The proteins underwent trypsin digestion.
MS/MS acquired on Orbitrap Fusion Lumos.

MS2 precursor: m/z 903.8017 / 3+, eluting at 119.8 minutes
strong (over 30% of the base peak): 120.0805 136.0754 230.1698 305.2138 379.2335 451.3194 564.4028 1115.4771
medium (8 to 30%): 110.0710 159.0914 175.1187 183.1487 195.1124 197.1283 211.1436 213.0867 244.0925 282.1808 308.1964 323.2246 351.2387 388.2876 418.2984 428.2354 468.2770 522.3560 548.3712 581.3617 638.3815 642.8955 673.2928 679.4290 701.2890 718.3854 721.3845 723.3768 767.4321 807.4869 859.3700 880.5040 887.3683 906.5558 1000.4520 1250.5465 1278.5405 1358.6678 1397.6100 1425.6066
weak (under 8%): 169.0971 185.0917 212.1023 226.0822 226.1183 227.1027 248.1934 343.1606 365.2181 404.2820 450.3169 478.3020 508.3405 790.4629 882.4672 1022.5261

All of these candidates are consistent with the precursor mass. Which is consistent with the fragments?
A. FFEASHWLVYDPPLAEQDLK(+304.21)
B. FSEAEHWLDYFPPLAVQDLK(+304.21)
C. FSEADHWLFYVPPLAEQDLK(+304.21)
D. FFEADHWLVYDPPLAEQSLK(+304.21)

Best fit: B
Matching b and y ions: 4 for A, 12 for B, 4 for C and 2 for D.

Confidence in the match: 99%
Annotation: 451.3194 (y1 +K(+304.21)) | 564.4028 (y2 +L) | 679.4290 (y3 +D) | 807.4869 (y4 +Q) | 906.5558 (y5 +V) | 642.8955 (y9^2+) | 701.2890 (b6) | 887.3683 (b7 +W) | 1000.4520 (b8 +L) | 1115.4771 (b9 +D) | 1278.5405 (b10 +Y) | 1425.6066 (b11 +F) | 790.4629 (y4-NH3) | 673.2928 (a6) | 859.3700 (a7) | 1250.5465 (a10) | 1397.6100 (a11) | 183.1487 (internal PL-CO) | 195.1124 (internal PP) | 211.1436 (internal PL) | 244.0925 (internal QD) | 282.1808 (internal PLA) | 308.1964 (internal PPL) | 343.1606 (internal VQD) | 379.2335 (internal PPLA) | 478.3020 (internal PPLAV) | 110.0710 (imm. H) | 120.0805 (imm. F) | 136.0754 (imm. Y) | 159.0914 (imm. W) | 305.2138 (whole tag)